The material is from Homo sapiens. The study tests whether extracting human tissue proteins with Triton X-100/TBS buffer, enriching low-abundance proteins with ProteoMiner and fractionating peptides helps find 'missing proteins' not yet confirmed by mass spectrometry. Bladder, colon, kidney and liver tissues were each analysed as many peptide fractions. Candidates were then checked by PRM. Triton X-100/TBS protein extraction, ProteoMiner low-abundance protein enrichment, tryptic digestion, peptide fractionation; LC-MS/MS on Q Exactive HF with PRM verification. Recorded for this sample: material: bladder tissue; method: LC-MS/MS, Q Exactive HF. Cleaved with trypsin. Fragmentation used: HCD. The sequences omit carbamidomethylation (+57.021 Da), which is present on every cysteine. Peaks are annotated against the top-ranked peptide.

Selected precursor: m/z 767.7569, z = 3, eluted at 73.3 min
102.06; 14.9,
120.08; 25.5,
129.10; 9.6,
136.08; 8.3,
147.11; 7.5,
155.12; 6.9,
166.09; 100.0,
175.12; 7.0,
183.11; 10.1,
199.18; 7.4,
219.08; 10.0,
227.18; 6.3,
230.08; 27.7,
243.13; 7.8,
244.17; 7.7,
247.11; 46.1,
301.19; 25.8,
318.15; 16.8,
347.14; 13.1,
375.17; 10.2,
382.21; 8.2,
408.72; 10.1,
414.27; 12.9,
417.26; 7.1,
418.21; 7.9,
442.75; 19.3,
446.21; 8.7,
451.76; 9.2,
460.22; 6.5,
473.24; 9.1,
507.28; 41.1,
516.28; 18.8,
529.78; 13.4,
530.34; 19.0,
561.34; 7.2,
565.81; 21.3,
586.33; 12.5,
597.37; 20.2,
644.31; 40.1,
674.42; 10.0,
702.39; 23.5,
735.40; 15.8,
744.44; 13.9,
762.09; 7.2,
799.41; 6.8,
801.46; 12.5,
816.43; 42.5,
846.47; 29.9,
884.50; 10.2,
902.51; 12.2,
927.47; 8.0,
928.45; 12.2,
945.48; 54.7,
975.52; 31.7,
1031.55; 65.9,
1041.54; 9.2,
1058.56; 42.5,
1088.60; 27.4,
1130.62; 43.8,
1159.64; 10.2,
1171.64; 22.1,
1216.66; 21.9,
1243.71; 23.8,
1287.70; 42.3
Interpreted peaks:
1031.55 b9+
945.48 y8+
1130.62 b10+
816.43 y7+
1058.56 y9+
507.28 b9-H2O++
120.08 immonium F
1243.71 b11+
702.39 y6+
1171.64 y10+
565.81 b10++
597.37 b5+
442.75 b8-H2O++
530.34 y4+
516.28 b9++
102.06 immonium E
744.44 b6+
529.78 y9++
801.46 b7+
586.33 y10++
902.51 b8+
928.45 y8-NH3+
884.50 b8-H2O+
408.72 y7++
129.10 y1-H2O+
1041.54 y9-NH3+
451.76 b8++
473.24 y8++
927.47 y8-H2O+
243.13 int(LE)
147.11 y1+
199.18 int(LL-CO)
762.09 precursor-NH3+++
417.26 y3+
799.41 y7-NH3+
227.18 int(LL)
Possible identities:
- RIVEVFGTEVLLENGDINRK | secure, 99%
PTMs: none
Calculated mass: 2300.2488 Da
Intensity explained: 55%
Bond coverage: 13 of 19
Residues the ladder does not order: R1-V5, G15-D16, N18-R19